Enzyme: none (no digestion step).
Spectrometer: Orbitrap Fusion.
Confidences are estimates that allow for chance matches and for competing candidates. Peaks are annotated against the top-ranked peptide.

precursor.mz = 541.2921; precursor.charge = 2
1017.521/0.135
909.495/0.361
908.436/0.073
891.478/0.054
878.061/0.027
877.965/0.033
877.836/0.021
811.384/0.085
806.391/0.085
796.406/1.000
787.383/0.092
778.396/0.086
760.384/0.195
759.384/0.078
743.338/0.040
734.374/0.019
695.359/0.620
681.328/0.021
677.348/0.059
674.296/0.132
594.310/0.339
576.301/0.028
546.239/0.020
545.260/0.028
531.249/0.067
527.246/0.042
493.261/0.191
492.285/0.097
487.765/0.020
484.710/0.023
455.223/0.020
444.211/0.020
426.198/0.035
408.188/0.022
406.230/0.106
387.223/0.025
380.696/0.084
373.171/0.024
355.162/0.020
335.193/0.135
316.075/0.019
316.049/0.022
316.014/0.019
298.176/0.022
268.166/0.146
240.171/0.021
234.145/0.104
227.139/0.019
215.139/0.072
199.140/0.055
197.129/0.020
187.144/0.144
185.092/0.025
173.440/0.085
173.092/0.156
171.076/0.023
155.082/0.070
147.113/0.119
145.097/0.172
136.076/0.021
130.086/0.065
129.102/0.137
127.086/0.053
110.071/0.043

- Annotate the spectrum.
  - 147.113: y1 +K
- 234.145: y2 +S
- 335.193: y3 +T
- 406.230: y4 +A
- 493.261: y5 +S
- 594.310: y6 +T
- 695.359: y7 +T
- 796.406: y8 +T
- 909.495: y9 +L
- 173.092: b2 +AT
- 387.223: b4 +LT
- 129.102: y1-H2O
- 130.086: y1-NH3
- 576.301: y6-H2O
- 677.348: y7-H2O
- 778.396: y8-H2O
- 891.478: y9-H2O
- 155.082: b2-H2O
- 268.166: b3-H2O
- 145.097: a2
- 187.144: internal TL-CO
- 197.129: internal TL-H2O
- 215.139: internal TL

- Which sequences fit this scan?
  ATLTTTSATSK, probability 99%

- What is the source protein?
  BUB3-interacting and GLEBS motif-containing protein ZNF207 (ZNF207, O43670), residues 352 to 362.